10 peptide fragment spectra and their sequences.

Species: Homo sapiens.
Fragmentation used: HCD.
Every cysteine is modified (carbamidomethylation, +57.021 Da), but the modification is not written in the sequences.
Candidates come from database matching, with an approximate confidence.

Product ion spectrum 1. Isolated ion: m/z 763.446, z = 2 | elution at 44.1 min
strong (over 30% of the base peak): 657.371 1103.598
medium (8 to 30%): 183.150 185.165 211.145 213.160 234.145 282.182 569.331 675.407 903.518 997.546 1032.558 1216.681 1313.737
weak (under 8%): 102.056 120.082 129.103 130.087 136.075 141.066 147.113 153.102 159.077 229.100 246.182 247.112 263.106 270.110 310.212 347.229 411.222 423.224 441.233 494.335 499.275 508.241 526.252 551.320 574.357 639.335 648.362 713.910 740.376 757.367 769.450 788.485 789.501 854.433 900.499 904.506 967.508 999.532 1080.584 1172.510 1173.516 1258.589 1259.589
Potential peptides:
#1 VLPLAEDITNILSK (very high)
What each peak is:
147.113	y1+ +K
234.145	y2+ +S
347.229	y3+ +L
574.357	y5+ +NI
675.407	y6+ +T
788.485	y7+ +I
903.518	y8+ +D
1032.558	y9+ +E
1103.598	y10+ +A
1216.681	y11+ +L
1313.737	y12+ +P
657.371	y12++
713.910	y13++ +L
213.160	b2+ +VL
310.212	b3+ +P
494.335	b5+ +LA
129.103	y1-H2O+
130.087	y1-NH3+
648.362	y12-H2O++
185.165	a2+
183.150	internal LP-CO
211.145	internal LP
282.182	internal PLA
411.222	internal PLAE
526.252	internal PLAED
639.335	internal PLAEDI
102.056	Imm-E

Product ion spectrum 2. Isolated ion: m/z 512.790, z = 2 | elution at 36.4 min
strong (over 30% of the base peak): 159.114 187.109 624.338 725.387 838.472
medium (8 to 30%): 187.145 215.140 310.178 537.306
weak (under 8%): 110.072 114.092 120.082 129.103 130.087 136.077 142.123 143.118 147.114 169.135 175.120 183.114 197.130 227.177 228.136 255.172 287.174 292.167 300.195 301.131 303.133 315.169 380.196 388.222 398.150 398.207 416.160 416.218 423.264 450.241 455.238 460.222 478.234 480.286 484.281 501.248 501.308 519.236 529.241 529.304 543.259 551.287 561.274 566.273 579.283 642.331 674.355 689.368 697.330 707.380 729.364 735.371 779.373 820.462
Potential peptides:
#1 SVITSGGIYK (very high)
What each peak is:
147.114	y1+ +K
310.178	y2+ +Y
423.264	y3+ +I
480.286	y4+ +G
537.306	y5+ +G
624.338	y6+ +S
725.387	y7+ +T
838.472	y8+ +I
187.109	b2+ +SV
300.195	b3+ +I
129.103	y1-H2O+
130.087	y1-NH3+
292.167	y2-H2O+
707.380	y7-H2O+
820.462	y8-H2O+
159.114	a2+
187.145	internal IT-CO
197.130	internal IT-H2O
215.140	internal IT
228.136	internal GGI
303.133	internal TSGG
315.169	internal SGGI
136.077	Imm-Y

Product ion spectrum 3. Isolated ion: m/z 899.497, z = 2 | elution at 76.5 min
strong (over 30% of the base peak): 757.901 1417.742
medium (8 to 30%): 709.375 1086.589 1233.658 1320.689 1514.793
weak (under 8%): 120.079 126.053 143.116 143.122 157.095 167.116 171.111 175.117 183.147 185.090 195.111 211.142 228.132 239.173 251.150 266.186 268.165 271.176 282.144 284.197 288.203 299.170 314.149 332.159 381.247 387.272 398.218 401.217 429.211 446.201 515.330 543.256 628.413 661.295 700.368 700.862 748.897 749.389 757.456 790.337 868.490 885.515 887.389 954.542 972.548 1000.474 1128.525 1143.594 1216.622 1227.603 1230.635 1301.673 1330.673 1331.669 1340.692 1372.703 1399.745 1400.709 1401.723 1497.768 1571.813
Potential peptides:
#1 GLLPPSFNSQEIQVLR (very high)
What each peak is:
175.117	y1+ +R
288.203	y2+ +L
387.272	y3+ +V
515.330	y4+ +Q
628.413	y5+ +I
757.456	y6+ +E
885.515	y7+ +Q
972.548	y8+ +S
1086.589	y9+ +N
1233.658	y10+ +F
1320.689	y11+ +S
1417.742	y12+ +P
709.375	y12++
1514.793	y13+ +P
757.901	y13++
171.111	b2+ +GL
284.197	b3+ +L
381.247	b4+ +P
271.176	y2-NH3+
868.490	y7-NH3+
954.542	y8-H2O+
1216.622	y10-NH3+
1400.709	y12-NH3+
700.368	y12-H2O++
700.862	y12-NH3++
1497.768	y13-NH3+
748.897	y13-H2O++
749.389	y13-NH3++
266.186	b3-H2O+
143.116	a2+
157.095	internal PS-CO
167.116	internal PP-CO
183.147	internal LP-CO
185.090	internal PS
195.111	internal PP
211.142	internal LP
228.132	internal QV
282.144	internal PPS
314.149	internal PSF-H2O
332.159	internal PSF
429.211	internal PPSF
446.201	internal PSFN
543.256	internal PPSFN
661.295	internal PSFNSQ
120.079	Imm-F
1401.723	y12-NH3+ isotope

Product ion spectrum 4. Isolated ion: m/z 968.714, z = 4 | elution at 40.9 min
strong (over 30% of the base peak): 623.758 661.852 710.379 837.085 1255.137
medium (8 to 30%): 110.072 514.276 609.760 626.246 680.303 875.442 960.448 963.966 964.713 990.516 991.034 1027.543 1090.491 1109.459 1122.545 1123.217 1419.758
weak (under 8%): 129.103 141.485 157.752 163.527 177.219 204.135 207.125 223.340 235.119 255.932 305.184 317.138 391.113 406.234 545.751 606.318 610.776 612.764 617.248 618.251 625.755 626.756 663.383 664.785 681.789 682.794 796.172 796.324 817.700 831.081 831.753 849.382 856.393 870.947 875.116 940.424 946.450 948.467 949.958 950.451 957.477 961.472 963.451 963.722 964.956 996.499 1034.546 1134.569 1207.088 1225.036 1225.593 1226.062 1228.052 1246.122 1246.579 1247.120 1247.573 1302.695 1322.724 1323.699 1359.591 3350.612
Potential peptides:
#1 (ac)-SGMISAHCNLHLPGSSNSPASAPHPPPTPPQVAETTGK (high)
What each peak is:
204.135	y2+ +GK
305.184	y3+ +T
406.234	y4+ +T
606.318	y6+ +AE
1027.543	y10+
514.276	y10++
661.852	y13++ +PPT
1419.758	y14+ +P
710.379	y14++
990.516	y20++
1134.569	y23++ +SNS
1255.137	y26++ +PGS
837.085	y26+++
129.103	y1-H2O+
1246.122	y26-H2O++
207.125	internal PH-CO
235.119	internal PH
110.072	Imm-H

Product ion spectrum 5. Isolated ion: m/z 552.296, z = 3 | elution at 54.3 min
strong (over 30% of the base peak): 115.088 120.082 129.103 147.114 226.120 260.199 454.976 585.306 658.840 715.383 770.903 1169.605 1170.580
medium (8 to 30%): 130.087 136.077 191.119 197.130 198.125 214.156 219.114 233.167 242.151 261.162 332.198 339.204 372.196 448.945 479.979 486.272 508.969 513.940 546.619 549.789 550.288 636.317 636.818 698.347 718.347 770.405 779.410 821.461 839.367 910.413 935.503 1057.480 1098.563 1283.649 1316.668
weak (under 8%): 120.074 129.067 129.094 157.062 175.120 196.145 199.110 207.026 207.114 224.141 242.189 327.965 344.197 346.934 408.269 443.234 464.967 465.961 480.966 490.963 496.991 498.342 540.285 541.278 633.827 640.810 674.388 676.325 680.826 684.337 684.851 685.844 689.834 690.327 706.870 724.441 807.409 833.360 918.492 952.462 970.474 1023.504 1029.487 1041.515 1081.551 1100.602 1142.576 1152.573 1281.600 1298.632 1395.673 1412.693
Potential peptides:
#1 PQLFAYNFREELK (very high)
What each peak is:
147.114	y1+ +K
260.199	y2+ +L
674.388	y5+ +REE
821.461	y6+ +F
935.503	y7+ +N
1098.563	y8+ +Y
549.789	y8++
1169.605	y9+ +A
585.306	y9++
1316.668	y10+ +F
658.840	y10++
715.383	y11++ +L
779.410	y12++ +Q
226.120	b2+ +PQ
339.204	b3+ +L
486.272	b4+ +F
633.827	b10++
1395.673	b11+ +E
698.347	b11++
129.103	y1-H2O+
130.087	y1-NH3+
242.189	y2-H2O+
1081.551	y8-NH3+
541.278	y8-NH3++
1152.573	y9-NH3+
706.870	y11-NH3++
770.405	y12-H2O++
770.903	y12-NH3++
540.285	b5-NH3+
689.834	b11-NH3++
198.125	a2+
546.619	precursor-NH3+++
191.119	internal FA-CO
214.156	internal QL-CO
219.114	internal FA
233.167	internal LF-CO
242.151	internal QL
261.162	internal LF
332.198	internal LFA
120.082	Imm-F
136.077	Imm-Y
550.288	y8++ isotope

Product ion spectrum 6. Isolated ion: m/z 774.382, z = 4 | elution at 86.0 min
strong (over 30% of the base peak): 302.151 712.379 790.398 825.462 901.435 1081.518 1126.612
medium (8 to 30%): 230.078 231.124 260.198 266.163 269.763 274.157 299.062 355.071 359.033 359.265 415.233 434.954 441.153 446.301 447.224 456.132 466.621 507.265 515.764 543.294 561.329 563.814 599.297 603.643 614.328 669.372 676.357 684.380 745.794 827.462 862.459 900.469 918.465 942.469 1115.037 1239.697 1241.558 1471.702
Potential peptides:
#1 KHFADLLPGFLQAVNDSCYQNDDSVLK (very high)
What each peak is:
260.198	y2+ +LK
359.265	y3+ +V
446.301	y4+ +S
561.329	y5+ +D
676.357	y6+ +D
790.398	y7+ +N
918.465	y8+ +Q
1081.518	y9+ +Y
1241.558	y10+ +C
266.163	b2+ +KH
599.297	b5+ +FAD
712.379	b6+ +L
825.462	b7+ +L
1126.612	b10+ +PGF
563.814	b10++
1239.697	b11+ +L
684.380	b12++ +Q
901.435	y8-NH3+
230.078	internal ND
302.151	internal PGF
447.224	internal FADL
543.294	internal PGFLQ

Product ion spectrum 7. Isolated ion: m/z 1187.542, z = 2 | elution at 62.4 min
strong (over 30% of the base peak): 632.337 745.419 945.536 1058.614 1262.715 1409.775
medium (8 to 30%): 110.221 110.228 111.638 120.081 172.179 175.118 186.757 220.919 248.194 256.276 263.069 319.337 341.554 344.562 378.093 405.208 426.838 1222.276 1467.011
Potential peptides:
#1 DDM(ox)DEDEVFGFISLLNLTER (high)
What each peak is:
175.118	y1+ +R
405.208	y3+ +TE
632.337	y5+ +NL
745.419	y6+ +L
945.536	y8+ +SL
1058.614	y9+ +I
1262.715	y11+ +GF
1409.775	y12+ +F
378.093	b3+ +DDM(ox)
263.069	internal DM(ox)
120.081	Imm-F

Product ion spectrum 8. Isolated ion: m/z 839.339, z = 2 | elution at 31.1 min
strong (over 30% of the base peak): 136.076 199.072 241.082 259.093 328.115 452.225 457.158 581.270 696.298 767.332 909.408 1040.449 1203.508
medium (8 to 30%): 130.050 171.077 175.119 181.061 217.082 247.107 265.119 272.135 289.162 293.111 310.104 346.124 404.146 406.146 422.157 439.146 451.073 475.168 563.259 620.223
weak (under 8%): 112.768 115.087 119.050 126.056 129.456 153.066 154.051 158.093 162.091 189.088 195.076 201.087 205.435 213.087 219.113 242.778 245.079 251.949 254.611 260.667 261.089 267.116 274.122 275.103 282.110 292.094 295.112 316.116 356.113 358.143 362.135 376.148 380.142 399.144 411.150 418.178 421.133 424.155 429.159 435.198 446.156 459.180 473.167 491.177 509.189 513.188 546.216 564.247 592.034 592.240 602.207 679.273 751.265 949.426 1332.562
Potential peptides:
#1 ESEEYMAAADEYNR (very high)
What each peak is:
175.119	y1+ +R
289.162	y2+ +N
452.225	y3+ +Y
581.270	y4+ +E
696.298	y5+ +D
767.332	y6+ +A
909.408	y8+ +AA
1040.449	y9+ +M
1203.508	y10+ +Y
1332.562	y11+ +E
217.082	b2+ +ES
346.124	b3+ +E
475.168	b4+ +E
158.093	y1-NH3+
272.135	y2-NH3+
435.198	y3-NH3+
563.259	y4-H2O+
564.247	y4-NH3+
679.273	y5-NH3+
199.072	b2-H2O+
328.115	b3-H2O+
457.158	b4-H2O+
620.223	b5-H2O+
751.265	b6-H2O+
189.088	a2+
241.082	internal EE-H2O
245.079	internal DE
259.093	internal EE
265.119	internal EY-CO
267.116	internal YM-CO
274.122	internal MAA
275.103	internal EY-H2O
293.111	internal EY
295.112	internal YM
316.116	internal ADE
404.146	internal EEY-H2O
406.146	internal EYM-H2O
422.157	internal EEY
424.155	internal EYM
509.189	internal SEEY
136.076	Imm-Y

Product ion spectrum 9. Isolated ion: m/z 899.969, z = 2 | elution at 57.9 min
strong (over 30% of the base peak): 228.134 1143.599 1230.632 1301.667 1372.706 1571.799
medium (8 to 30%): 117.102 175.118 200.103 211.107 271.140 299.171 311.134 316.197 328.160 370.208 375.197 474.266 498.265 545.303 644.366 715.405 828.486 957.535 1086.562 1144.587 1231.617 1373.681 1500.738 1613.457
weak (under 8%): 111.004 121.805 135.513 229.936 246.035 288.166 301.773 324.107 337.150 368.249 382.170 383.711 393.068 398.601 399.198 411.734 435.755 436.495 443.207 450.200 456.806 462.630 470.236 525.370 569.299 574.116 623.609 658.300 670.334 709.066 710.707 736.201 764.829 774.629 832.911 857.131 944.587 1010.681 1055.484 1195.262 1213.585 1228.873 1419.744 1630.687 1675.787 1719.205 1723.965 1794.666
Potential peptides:
#1 VQAQAASGEELAVAVAER (very high)
What each peak is:
175.118	y1+ +R
375.197	y3+ +AE
474.266	y4+ +V
545.303	y5+ +A
644.366	y6+ +V
715.405	y7+ +A
828.486	y8+ +L
957.535	y9+ +E
1143.599	y11+ +GE
1230.632	y12+ +S
1301.667	y13+ +A
1372.706	y14+ +A
1571.799	y16+ +AQ
228.134	b2+ +VQ
299.171	b3+ +A
498.265	b5+ +QA
569.299	b6+ +A
211.107	b2-NH3+
200.103	internal QA
271.140	internal AQA
328.160	internal QAQ
399.198	internal QAQA

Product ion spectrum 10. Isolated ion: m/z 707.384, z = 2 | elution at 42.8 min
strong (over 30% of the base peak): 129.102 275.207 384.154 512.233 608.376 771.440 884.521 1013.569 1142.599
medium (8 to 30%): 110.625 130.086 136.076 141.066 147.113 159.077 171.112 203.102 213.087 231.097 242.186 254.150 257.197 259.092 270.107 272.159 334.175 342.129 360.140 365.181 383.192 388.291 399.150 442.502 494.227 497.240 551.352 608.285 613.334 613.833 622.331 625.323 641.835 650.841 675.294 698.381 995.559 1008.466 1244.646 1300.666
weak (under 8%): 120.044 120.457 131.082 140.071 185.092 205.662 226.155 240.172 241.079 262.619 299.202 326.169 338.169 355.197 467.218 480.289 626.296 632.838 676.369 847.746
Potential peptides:
#1 LGTEELYGYLKK (very high)
What each peak is:
147.113	y1+ +K
275.207	y2+ +K
388.291	y3+ +L
551.352	y4+ +Y
608.376	y5+ +G
771.440	y6+ +Y
884.521	y7+ +L
1013.569	y8+ +E
1142.599	y9+ +E
622.331	y10++ +T
1300.666	y11+ +G
650.841	y11++
171.112	b2+ +LG
272.159	b3+ +T
129.102	y1-H2O+
130.086	y1-NH3+
257.197	y2-H2O+
995.559	y8-H2O+
641.835	y11-H2O++
254.150	b3-H2O+
383.192	b4-H2O+
512.233	b5-H2O+
625.323	b6-H2O+
1008.466	b9-H2O+
698.381	precursor-H2O++
131.082	internal GT-CO
141.066	internal GT-H2O
159.077	internal GT
203.102	internal TE-CO
213.087	internal TE-H2O
231.097	internal TE
241.079	internal EE-H2O
242.186	internal LK
259.092	internal EE
334.175	internal LYG
342.129	internal TEE-H2O
360.140	internal TEE
384.154	internal YGY
497.240	internal LYGY
136.076	Imm-Y